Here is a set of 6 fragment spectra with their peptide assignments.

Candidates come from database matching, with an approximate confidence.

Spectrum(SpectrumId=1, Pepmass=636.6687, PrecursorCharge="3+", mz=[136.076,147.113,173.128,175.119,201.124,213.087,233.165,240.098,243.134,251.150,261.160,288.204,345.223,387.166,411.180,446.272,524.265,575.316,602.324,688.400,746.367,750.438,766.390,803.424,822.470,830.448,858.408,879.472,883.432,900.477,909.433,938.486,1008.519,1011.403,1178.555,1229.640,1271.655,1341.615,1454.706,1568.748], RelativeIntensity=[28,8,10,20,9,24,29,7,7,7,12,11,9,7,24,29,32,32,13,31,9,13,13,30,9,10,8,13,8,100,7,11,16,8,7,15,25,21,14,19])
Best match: LC(cam)HILLEEPDLETAVR (confidence 99%)
Cleavages seen: 12 of 15
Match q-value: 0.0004
Protein's organism: Nematostella vectensis
Measured neutral mass: 1906.984 Da
Order taken from the database: L1-H3, A14-V15
Peak annotations: {"175.12": "y1+", "345.22": "y3+", "446.27": "y4+", "575.32": "y5+", "688.40": "y6+", "803.42": "y7+", "900.48": "y8+", "1271.66": "y11+", "411.18": "b3+", "524.27": "b4+", "750.44": "b6+", "879.47": "b7+", "1008.52": "b8+", "213.09": "int. PD", "243.13": "int. LE", "251.15": "int. HI"}

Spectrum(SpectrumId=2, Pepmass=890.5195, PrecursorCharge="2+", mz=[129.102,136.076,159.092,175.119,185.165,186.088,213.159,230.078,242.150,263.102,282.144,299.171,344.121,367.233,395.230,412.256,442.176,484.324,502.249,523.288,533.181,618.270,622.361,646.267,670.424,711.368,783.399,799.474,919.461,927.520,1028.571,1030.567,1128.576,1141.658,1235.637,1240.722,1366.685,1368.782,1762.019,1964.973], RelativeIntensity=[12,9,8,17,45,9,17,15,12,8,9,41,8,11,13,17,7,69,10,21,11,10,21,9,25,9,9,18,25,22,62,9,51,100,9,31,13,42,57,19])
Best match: QGLLQVLTQESVPLVR (confidence 99%)
Cleavages seen: 11 of 15
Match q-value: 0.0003
Protein's organism: Nematostella vectensis
Measured neutral mass: 1779.024 Da
Order taken from the database: Q1-G2, S11-V12, P13-V15
Peak annotations: {"175.12": "y1+", "484.32": "y4+", "670.42": "y6+", "799.47": "y7+", "927.52": "y8+", "1028.57": "y9+", "1141.66": "y10+", "1240.72": "y11+", "1368.78": "y12+", "186.09": "b2+", "299.17": "b3+", "412.26": "b4+", "282.14": "b3-NH3+", "395.23": "b4-NH3+", "523.29": "b5-NH3+", "622.36": "b6-NH3+", "185.17": "int. VL-CO", "213.16": "int. VL", "242.15": "int. LQ"}

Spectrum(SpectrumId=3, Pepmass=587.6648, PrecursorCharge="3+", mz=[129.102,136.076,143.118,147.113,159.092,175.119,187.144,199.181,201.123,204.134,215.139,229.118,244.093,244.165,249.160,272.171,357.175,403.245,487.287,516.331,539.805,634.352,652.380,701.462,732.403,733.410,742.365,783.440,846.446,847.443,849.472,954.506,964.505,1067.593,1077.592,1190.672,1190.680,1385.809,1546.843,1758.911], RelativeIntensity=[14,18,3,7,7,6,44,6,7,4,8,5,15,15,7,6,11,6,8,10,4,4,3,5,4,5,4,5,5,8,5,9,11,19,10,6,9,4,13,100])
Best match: TLDQILIDSKFPSVGK (confidence 99%)
Cleavages seen: 10 of 15
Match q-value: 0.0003
Protein's organism: Nematostella vectensis
Measured neutral mass: 1759.973 Da
Order taken from the database: T1-L2, D3-Q4, S9-K10, P12-V14
Peak annotations: {"147.11": "y1+", "204.13": "y2+", "487.29": "y5+", "634.35": "y6+", "849.47": "y8+", "964.51": "y9+", "1077.59": "y10+", "1190.68": "y11+", "652.38": "y12++", "1546.84": "y14+", "215.14": "b2+", "129.10": "y1-H2O+", "187.14": "a2+", "357.18": "int. LDQ"}

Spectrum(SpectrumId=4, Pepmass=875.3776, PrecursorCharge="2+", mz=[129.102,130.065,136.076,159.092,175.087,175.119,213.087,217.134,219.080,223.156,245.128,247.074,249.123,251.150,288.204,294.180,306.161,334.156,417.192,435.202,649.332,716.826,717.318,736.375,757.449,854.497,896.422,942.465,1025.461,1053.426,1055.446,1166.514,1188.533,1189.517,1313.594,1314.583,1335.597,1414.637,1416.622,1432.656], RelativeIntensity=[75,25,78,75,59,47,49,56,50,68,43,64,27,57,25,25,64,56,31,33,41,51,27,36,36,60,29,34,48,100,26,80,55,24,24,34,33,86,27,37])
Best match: DMAPFYEELC(cam)AEFK (confidence 99%)
Cleavages seen: 7 of 13
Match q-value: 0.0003
Protein's organism: Nematostella vectensis
Measured neutral mass: 1748.741 Da
Order taken from the database: D1-M2, E8-E12, F13-K14
Peak annotations: {"294.18": "y2+", "896.42": "y7+", "1025.46": "y8+", "1188.53": "y9+", "1335.60": "y10+", "1432.66": "y11+", "716.83": "y11++", "247.07": "b2+", "129.10": "y1-H2O+", "1414.64": "y11-H2O+", "219.08": "a2+", "136.08": "immonium Y"}

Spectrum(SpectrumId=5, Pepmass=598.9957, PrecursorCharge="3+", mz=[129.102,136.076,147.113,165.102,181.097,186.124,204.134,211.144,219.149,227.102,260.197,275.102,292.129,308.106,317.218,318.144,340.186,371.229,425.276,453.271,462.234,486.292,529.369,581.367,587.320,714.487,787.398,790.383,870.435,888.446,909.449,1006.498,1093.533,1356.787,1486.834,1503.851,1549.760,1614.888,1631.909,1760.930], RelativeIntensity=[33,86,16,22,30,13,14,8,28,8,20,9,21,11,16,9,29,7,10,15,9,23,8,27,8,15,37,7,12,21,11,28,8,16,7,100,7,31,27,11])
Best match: YQFLREEDGKLVLGK (confidence 99%)
Cleavages seen: 8 of 14
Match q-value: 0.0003
Protein's organism: Nematostella vectensis
Measured neutral mass: 1793.965 Da
Order taken from the database: L4-D8, G9-K10, L11-V12
Peak annotations: {"147.11": "y1+", "204.13": "y2+", "317.22": "y3+", "529.37": "y5+", "714.49": "y7+", "1356.79": "y12+", "1503.85": "y13+", "1631.91": "y14+", "292.13": "b2+", "129.10": "y1-H2O+", "186.12": "y2-H2O+", "1486.83": "y13-NH3+", "1614.89": "y14-NH3+", "275.10": "b2-NH3+", "136.08": "immonium Y"}

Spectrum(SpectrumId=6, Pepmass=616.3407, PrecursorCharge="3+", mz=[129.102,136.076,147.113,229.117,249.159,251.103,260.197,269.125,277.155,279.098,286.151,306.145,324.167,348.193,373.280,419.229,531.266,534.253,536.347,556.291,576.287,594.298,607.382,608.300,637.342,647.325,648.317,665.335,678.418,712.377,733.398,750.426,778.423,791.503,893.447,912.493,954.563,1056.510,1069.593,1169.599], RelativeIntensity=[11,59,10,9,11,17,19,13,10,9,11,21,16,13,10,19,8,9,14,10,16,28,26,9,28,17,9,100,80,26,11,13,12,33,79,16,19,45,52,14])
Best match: ERPPNAIDYLAAYLLK (confidence 99%)
Cleavages seen: 12 of 15
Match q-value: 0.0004
Protein's organism: Nematostella vectensis
Measured neutral mass: 1846.000 Da
Order taken from the database: E1-R2, P3-N5
Peak annotations: {"147.11": "y1+", "260.20": "y2+", "373.28": "y3+", "536.35": "y4+", "607.38": "y5+", "678.42": "y6+", "791.50": "y7+", "954.56": "y8+", "1069.59": "y9+", "286.15": "b2+", "594.30": "b5+", "665.34": "b6+", "778.42": "b7+", "893.45": "b8+", "1056.51": "b9+", "1169.60": "b10+", "129.10": "y1-H2O+", "269.13": "b2-NH3+", "576.29": "b5-H2O+", "647.33": "b6-H2O+", "648.32": "b6-NH3+", "324.17": "b6-H2O++", "637.34": "a6+", "750.43": "a7+", "229.12": "int. ID", "249.16": "int. YL-CO", "251.10": "int. DY-CO", "277.16": "int. YL", "279.10": "int. DY", "306.15": "int. AAY", "348.19": "int. YLA", "419.23": "int. YLAA", "608.30": "int. PPNAID", "136.08": "immonium Y"}

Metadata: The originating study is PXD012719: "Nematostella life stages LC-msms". The sample under study is from Nematostella vectensis. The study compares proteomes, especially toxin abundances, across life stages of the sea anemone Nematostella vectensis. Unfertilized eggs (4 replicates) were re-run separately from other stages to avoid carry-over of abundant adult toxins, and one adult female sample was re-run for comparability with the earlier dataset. Cleaved with trypsin. Instrument used: Q Exactive. The software merged each recognised isotope cluster into one peak at charge 1.